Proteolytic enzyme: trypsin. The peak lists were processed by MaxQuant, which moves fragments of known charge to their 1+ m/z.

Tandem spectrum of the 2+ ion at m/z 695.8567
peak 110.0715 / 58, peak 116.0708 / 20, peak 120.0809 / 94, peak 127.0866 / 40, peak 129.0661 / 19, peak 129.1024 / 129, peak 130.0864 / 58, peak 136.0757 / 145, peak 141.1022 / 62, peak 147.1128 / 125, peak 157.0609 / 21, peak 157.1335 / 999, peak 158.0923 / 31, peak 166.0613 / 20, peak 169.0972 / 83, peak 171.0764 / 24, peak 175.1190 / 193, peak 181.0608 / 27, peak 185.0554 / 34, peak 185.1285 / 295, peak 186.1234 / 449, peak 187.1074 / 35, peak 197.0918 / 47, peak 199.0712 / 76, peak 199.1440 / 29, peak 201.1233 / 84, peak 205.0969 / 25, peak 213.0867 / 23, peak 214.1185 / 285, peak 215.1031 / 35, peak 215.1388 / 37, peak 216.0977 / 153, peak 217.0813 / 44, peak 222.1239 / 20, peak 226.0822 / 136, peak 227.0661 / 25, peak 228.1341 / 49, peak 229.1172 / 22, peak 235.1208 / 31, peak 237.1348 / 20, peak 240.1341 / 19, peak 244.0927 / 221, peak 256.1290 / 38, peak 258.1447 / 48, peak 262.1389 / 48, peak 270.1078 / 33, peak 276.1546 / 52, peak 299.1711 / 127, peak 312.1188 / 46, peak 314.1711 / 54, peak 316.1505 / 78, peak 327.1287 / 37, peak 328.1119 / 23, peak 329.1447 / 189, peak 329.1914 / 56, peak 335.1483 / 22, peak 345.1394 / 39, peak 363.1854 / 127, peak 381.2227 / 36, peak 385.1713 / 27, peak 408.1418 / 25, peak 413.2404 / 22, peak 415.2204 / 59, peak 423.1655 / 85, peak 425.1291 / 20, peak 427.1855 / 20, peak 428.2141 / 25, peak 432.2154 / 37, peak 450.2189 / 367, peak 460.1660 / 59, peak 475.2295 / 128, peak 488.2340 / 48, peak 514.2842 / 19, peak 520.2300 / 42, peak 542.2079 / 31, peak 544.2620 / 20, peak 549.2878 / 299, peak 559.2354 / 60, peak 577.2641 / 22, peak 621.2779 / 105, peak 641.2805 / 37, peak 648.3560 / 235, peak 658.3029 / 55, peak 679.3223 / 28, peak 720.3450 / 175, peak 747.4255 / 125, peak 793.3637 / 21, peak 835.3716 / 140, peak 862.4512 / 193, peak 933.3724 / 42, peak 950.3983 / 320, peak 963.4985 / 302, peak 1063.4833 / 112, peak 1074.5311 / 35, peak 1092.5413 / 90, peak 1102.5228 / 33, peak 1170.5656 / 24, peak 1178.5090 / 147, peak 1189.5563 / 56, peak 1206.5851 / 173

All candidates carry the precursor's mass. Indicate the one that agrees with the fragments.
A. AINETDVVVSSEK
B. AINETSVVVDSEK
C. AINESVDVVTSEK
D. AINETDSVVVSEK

The answer is A.

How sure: confident
Peak annotations:
  129.1024 y1-H2O
  130.0864 y1-NH3
  147.1128 y1
  157.1335 a2
  169.0972 internal-VS-H2O
  185.1285 b2
  187.1074 internal-VS
  199.0712 internal-TD-H2O
  199.1440 internal-VV
  215.1031 internal-DV
  216.0977 internal-NE-CO
  217.0813 internal-TD
  226.0822 internal-NE-H2O
  228.1341 internal-IN
  244.0927 internal-NE
  258.1447 y2-H2O
  276.1546 y2
  299.1711 b3
  314.1711 internal-DVV
  316.1505 internal-TDV
  327.1287 internal-NET-H2O
  345.1394 internal-NET
  363.1854 y3
  413.2404 internal-DVVV
  415.2204 internal-TDVV
  428.2141 b4
  450.2189 y4
  460.1660 internal-NETD
  549.2878 y5
  648.3560 y6
  747.4255 y7
  862.4512 y8
  963.4985 y9
  1074.5311 y10-H2O
  1092.5413 y10
  1189.5563 y11-NH3
  1206.5851 y11